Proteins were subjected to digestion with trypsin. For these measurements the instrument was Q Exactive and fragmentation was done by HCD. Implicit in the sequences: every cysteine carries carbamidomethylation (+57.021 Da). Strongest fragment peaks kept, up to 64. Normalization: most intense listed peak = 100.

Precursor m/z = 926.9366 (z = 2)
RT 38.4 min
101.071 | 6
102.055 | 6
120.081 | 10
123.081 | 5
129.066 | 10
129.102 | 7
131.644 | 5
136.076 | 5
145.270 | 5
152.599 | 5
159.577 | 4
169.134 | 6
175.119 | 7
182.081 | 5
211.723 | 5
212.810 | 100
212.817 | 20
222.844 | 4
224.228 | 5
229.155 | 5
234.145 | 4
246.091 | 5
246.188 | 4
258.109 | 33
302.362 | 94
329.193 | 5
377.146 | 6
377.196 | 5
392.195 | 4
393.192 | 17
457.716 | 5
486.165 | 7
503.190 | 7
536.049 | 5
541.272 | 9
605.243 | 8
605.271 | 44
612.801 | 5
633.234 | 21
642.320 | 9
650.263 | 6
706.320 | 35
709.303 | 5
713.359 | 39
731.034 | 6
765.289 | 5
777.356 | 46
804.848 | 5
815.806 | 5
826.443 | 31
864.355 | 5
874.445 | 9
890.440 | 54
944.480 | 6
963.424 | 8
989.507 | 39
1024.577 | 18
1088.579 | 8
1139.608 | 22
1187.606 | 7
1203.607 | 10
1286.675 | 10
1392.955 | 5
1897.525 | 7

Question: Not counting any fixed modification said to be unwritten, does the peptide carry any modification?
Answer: Yes, it is modified: oxidation on M16.

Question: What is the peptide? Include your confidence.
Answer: AGEMNFDVVIATPDAM(ox)R
ID confidence: 0.99

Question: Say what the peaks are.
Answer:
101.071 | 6 [a2]
102.055 | 6 [E immonium]
120.081 | 10 [F immonium]
123.081 | 5 [?]
129.066 | 10 [b2]
129.102 | 7 [?]
131.644 | 5 [?]
136.076 | 5 [?]
145.270 | 5 [?]
152.599 | 5 [?]
159.577 | 4 [?]
169.134 | 6 [?]
175.119 | 7 [y1]
182.081 | 5 [?]
211.723 | 5 [?]
212.810 | 100 [?]
212.817 | 20 [?]
222.844 | 4 [?]
224.228 | 5 [?]
229.155 | 5 [?]
234.145 | 4 [?]
246.091 | 5 [int MN]
246.188 | 4 [?]
258.109 | 33 [b3]
302.362 | 94 [?]
329.193 | 5 [y3-CH4SO]
377.146 | 6 [int NFD]
377.196 | 5 [?]
392.195 | 4 [?]
393.192 | 17 [y3]
457.716 | 5 [?]
486.165 | 7 [b5-NH3]
503.190 | 7 [b5]
536.049 | 5 [?]
541.272 | 9 [y5-CH4SO]
605.243 | 8 [?]
605.271 | 44 [y5]
612.801 | 5 [?]
633.234 | 21 [b6-NH3]
642.320 | 9 [y6-CH4SO]
650.263 | 6 [b6]
706.320 | 35 [y6]
709.303 | 5 [?]
713.359 | 39 [y7-CH4SO]
731.034 | 6 [?]
765.289 | 5 [b7]
777.356 | 46 [y7]
804.848 | 5 [?]
815.806 | 5 [?]
826.443 | 31 [y8-CH4SO]
864.355 | 5 [b8]
874.445 | 9 [?]
890.440 | 54 [y8]
944.480 | 6 [?]
963.424 | 8 [b9]
989.507 | 39 [y9]
1024.577 | 18 [y10-CH4SO]
1088.579 | 8 [y10]
1139.608 | 22 [y11-CH4SO]
1187.606 | 7 [?]
1203.607 | 10 [y11]
1286.675 | 10 [y12-CH4SO]
1392.955 | 5 [?]
1897.525 | 7 [?]

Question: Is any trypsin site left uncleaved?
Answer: No missed sites.

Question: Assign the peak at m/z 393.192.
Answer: mz=393.192; ion=y3; description=the last 3 residues (AMR), charge 1+

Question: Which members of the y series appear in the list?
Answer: y1, y3, y5, y6, y7, y8, y9, y10 and y11.

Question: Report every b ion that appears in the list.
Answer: b2, b3, b5, b6, b7, b8 and b9.